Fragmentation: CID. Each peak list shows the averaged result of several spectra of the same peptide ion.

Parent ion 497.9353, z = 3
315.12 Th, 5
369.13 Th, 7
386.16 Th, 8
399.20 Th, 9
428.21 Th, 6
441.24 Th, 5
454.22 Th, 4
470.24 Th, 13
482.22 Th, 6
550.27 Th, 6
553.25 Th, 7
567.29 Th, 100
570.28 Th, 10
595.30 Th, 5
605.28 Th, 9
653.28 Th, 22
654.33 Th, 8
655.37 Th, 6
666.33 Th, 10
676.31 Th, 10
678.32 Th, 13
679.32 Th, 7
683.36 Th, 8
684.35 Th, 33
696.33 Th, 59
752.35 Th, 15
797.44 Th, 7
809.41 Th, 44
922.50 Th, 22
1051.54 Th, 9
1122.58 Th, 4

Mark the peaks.
int NAE 315.12 | int ANAE 386.16 | y3+ 399.20 | int NAEL 428.21 | b5+ 441.24 | y4+ 470.24 | y5-NH3+ 550.27 | b6-NH3+ 553.25 | y5+ 567.29 | b6+ 570.28 | y12++ 654.33 | a7+ 655.37 | b7-NH3+ 666.33 | y6-H2O+ 678.32 | y6-H2O+ isotope 679.32 | b7+ 683.36 | y6+ 696.33 | y7+ 809.41 | y8+ 922.50 | y9+ 1051.54 | y10+ 1122.58

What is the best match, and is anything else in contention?
ALANAELIEPASHR
Match confidence: 99%
Alternatives: none found

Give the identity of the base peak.
m/z: 567.29 | Ion: y5+ | Description: the last 5 residues (PASHR), charge 1+

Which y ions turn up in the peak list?
y3, y4, y5, y6, y7, y8, y9, y10 and y12.

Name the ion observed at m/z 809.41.
m/z 809.41 is identified as y7+, representing the last 7 residues (IEPASHR), charge 1+.